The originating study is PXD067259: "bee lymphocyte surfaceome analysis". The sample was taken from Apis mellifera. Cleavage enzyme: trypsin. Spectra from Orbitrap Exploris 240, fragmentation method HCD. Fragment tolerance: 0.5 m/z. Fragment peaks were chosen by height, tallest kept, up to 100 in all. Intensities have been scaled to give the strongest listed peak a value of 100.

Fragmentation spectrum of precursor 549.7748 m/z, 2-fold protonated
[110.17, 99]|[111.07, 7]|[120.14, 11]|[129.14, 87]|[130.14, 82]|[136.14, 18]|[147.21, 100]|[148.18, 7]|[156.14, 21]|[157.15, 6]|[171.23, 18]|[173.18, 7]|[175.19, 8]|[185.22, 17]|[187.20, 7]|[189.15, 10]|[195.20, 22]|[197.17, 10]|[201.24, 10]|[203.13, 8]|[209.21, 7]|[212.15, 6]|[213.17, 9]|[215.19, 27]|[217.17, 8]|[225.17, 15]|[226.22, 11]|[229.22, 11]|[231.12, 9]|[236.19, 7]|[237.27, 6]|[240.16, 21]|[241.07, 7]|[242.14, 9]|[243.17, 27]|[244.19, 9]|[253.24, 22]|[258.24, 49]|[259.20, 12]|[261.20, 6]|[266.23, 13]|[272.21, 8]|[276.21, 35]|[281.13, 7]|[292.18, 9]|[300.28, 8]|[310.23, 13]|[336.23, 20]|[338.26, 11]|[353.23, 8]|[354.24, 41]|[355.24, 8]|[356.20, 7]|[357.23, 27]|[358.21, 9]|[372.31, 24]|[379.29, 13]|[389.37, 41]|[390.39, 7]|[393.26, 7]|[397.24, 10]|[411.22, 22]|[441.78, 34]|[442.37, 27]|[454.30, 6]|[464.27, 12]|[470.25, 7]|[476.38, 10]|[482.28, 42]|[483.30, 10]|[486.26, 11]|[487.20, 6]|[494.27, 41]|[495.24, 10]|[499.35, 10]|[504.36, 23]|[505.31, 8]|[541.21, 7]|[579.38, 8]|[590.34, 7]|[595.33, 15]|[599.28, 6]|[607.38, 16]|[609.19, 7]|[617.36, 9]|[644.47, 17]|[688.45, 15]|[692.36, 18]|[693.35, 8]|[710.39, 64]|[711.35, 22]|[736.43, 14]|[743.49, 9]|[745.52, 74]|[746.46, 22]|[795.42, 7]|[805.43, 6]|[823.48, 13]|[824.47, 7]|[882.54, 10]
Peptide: TDHGAIDLEK (prob. 99%)
Bonds covered: 9 of 9
Observed mass: 1097.535 Da
Stretches of unproven order: none
Annotation:
m/z 110.17: Imm-H
m/z 129.14: y1-H2O
m/z 147.21: y1
m/z 189.15: a2
m/z 217.17: b2
m/z 258.24: y2-H2O
m/z 276.21: y2
m/z 336.23: b3-H2O
m/z 354.24: b3
m/z 355.24: b3 iso1
m/z 372.31: y3-NH3
m/z 389.37: y3
m/z 390.39: y3 iso1
m/z 393.26: b4-H2O
m/z 411.22: b4
m/z 441.78: y8++
m/z 454.30: a5
m/z 464.27: b5-H2O
m/z 482.28: b5
m/z 483.30: b5 iso1
m/z 499.35: y9++
m/z 504.36: y4
m/z 505.31: y4 iso1
m/z 595.33: b6
m/z 617.36: y5
m/z 688.45: y6
m/z 692.36: b7-H2O
m/z 693.35: b7-H2O iso1
m/z 710.39: b7
m/z 711.35: b7 iso1
m/z 745.52: y7
m/z 746.46: y7 iso1
m/z 805.43: b8-H2O
m/z 823.48: b8
m/z 824.47: b8 iso1
m/z 882.54: y8